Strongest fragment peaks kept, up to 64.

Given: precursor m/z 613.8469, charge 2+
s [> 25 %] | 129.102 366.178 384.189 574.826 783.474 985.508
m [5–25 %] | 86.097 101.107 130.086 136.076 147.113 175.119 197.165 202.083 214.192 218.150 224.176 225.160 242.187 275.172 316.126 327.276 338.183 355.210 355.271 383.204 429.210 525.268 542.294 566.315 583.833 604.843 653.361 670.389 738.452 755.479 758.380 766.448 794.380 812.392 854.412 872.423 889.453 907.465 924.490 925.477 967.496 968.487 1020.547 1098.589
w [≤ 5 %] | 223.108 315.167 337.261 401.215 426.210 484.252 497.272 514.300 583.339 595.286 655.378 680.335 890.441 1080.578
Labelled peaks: -
Top hit: no reliable match
Observed mass: 1225.679 Da

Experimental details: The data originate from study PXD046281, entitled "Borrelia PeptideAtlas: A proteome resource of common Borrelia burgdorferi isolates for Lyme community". The specimen is from Borreliella burgdorferi.